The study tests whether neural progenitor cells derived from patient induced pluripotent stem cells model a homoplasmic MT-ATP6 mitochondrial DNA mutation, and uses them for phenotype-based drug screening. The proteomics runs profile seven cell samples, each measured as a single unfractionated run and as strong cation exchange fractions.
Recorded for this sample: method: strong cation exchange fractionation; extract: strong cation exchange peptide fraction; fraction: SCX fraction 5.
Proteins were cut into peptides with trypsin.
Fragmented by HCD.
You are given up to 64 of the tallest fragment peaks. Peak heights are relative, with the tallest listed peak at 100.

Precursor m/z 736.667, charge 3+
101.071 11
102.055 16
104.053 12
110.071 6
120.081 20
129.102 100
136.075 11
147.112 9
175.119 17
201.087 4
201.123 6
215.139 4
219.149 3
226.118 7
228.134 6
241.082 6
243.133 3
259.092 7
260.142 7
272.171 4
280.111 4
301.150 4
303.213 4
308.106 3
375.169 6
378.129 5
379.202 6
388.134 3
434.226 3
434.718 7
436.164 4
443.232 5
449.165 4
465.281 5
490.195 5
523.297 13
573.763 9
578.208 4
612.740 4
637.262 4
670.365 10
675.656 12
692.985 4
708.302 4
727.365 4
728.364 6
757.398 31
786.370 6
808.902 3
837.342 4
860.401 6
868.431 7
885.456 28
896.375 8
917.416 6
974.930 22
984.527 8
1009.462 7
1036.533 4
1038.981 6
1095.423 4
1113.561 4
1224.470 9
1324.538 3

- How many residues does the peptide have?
  18 amino acid residues.

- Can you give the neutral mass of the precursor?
  From (m/z − 1.00728) × 3 we get 2206.979 Da.

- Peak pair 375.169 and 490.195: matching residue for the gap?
  The peaks are 115.026 apart, matching aspartate (D) with residue mass 115.027.

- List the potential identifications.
  MKDDFAEEEEVQSFGYKR (very strong, 99%)

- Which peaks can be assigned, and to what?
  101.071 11 imm Q
102.055 16 imm E
104.053 12 imm M
110.071 6 ?
120.081 20 imm F
129.102 100 ?
136.075 11 imm Y
147.112 9 ?
175.119 17 y1
201.087 4 internal-AE
201.123 6 ?
215.139 4 ?
219.149 3 ?
226.118 7 ?
228.134 6 internal-VQ
241.082 6 internal-EE-H2O
243.133 3 ?
259.092 7 internal-EE
260.142 7 b2
272.171 4 ?
280.111 4 ?
301.150 4 ?
303.213 4 y2
308.106 3 ?
375.169 6 b3
378.129 5 internal-DDF
379.202 6 y6^2
388.134 3 internal-EEE
434.226 3 y7-H2O^2
434.718 7 y7-NH3^2
436.164 4 ?
443.232 5 y7^2
449.165 4 internal-DDFA
465.281 5 ?
490.195 5 b4
523.297 13 y4
573.763 9 ?
578.208 4 ?
612.740 4 b10^2
637.262 4 b5
670.365 10 y5
675.656 12 ?
692.985 4 y17^3
708.302 4 b6
727.365 4 ?
728.364 6 ?
757.398 31 y6
786.370 6 y13^2
808.902 3 ?
837.342 4 b7
860.401 6 ?
868.431 7 y7-NH3
885.456 28 y7
896.375 8 ?
917.416 6 y15^2
974.930 22 y16^2
984.527 8 y8
1009.462 7 ?
1036.533 4 ?
1038.981 6 y17^2
1095.423 4 b9
1113.561 4 y9
1224.470 9 b10
1324.538 3 ?